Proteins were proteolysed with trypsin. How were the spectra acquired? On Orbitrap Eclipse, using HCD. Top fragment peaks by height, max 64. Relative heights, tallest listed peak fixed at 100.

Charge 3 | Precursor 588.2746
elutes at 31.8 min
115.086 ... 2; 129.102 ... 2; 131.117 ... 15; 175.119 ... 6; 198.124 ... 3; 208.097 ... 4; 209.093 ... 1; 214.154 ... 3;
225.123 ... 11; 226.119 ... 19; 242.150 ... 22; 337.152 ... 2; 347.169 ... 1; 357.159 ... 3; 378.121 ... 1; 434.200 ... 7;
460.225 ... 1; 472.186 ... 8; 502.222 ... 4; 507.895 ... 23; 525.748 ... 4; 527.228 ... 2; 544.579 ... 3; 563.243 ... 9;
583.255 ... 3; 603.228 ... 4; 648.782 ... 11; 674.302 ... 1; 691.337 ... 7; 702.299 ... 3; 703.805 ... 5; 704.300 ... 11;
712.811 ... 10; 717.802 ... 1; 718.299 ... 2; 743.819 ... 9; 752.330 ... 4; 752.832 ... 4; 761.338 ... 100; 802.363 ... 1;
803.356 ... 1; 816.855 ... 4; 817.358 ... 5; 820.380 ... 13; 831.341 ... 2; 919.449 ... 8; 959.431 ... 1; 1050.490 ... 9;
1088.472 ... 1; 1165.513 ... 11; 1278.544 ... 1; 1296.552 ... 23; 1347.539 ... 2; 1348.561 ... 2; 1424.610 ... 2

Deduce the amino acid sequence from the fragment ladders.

Precursor m/z = 588.2746, charge = 3+, neutral mass = 1761.802 Da.

y series, C-terminal end first, starting from the mass of water plus a proton (19.018):
y1 175.119: +156.101 = R
y3 347.169: +172.050 = a gap that may be D + G (this step gives no order)
y4 434.200: +87.031 = S
y5 563.243: +129.043 = E
y6 691.337: +128.094 = K
y7 820.380: +129.043 = E
y8 919.449: +99.069 = V
y9 1050.490: +131.041 = M
y10 1165.513: +115.023 = D
y11 1296.552: +131.039 = M
y12 1424.610: +128.058 = Q
The whole peptide (MH+) lies 338.20 above the last y ion, matching an unresolved gap

That gives <gap 338.20>QMDMVEKES<gap 172.050>R; these steps do not settle the rest.

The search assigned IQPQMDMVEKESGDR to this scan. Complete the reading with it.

Gap 338.20 -> IQP (338.195)
Gap 172.050 -> GD (172.048)
The peptide's calculated mass is 1761.803 Da.

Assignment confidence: high, 99%
Fragment annotation: y13++ at 761.34; y11+ at 1296.55; y13+++ at 507.90; b2+ at 242.15; int(QP) at 226.12; y7+ at 820.38; b2-NH3+ at 225.12; y12-NH3++ at 704.30; y11++ at 648.78; y10+ at 1165.51; y12++ at 712.81; y9+ at 1050.49; y5+ at 563.24; int(PQMD) at 472.19; y8+ at 919.45; y4+ at 434.20; y6+ at 691.34; y1+ at 175.12; y14-NH3++ isotope at 817.36; y12-H2O++ at 703.81; y14-NH3++ at 816.86; y13-H2O++ isotope at 752.83; y13-H2O++ at 752.33; int(PQMDM) at 603.23; y9++ at 525.75; int(QP-CO) at 198.12; int(PQM) at 357.16; a2+ at 214.15; int(PQMDMV) at 702.30; y10++ at 583.26; y12+ at 1424.61; y7-NH3+ at 803.36; y3+ at 347.17; y8++ at 460.23; y7-H2O+ at 802.36; y4-NH3++ at 209.09; y11-H2O+ at 1278.54